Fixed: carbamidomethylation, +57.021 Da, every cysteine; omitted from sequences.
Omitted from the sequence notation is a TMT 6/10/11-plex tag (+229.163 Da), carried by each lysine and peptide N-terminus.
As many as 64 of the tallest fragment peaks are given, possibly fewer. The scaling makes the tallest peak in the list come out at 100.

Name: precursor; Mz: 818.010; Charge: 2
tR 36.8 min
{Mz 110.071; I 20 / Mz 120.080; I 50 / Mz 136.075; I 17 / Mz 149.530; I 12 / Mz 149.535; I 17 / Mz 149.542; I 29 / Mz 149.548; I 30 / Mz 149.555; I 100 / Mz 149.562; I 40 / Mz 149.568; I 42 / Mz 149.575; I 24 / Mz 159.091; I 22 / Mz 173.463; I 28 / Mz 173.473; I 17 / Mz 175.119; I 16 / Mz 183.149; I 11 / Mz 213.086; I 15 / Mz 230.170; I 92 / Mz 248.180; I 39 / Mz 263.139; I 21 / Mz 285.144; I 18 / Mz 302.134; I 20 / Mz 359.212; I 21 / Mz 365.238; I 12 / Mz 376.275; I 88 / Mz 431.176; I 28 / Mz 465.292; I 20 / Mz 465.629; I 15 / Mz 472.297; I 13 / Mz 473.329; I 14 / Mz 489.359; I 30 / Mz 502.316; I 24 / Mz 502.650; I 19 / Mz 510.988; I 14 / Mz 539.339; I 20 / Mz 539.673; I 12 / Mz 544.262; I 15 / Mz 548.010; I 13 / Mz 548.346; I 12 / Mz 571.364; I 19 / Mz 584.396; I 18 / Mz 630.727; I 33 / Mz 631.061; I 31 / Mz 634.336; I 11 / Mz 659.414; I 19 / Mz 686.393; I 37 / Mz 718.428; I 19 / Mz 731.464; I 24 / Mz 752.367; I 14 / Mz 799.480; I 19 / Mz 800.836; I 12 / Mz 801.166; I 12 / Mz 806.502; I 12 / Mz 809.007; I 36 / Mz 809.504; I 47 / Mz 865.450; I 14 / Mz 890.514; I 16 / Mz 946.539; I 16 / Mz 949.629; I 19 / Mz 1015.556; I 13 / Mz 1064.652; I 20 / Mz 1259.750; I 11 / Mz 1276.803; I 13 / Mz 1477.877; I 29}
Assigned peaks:
ion	m/z
y1	376.275
y2	489.359
y6	949.629
y7	1064.652
y9	1276.803
b1	359.212
b2	472.297
b3	571.364
b4	686.393
b5	799.480
b6	946.539
b9	1259.750
b7-H2O	1015.556
precursor-H2O++	809.007
precursor-NH3++	809.504
Imm-F	120.080
cleaved tag	230.170
Top hit: ELVDLFSILK - 0.99
Chemical formula: C72[13C]8H133N13[15N]2O20; Monoisotopic mass: 1634.0060 Da; Backbone bonds with an ion: 8 of 9; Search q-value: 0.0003; Species: Chaetomium thermophilum; Neutral mass: 1634.005 Da; Residues whose order the peaks leave open: S7-I8

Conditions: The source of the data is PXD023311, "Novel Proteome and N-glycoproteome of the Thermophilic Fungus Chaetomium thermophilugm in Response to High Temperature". Species of origin: Thermochaetoides thermophila. Sample details: strain: CGMCC 3.17990; material: mycelium; medium: CCM medium; time: 3 days growth; temperature: 30, 50 and 55 °C mixed in one TMT set; fraction: 18. Proteins were subjected to digestion with trypsin. Mass spectrometer Q Exactive Plus, fragmentation HCD.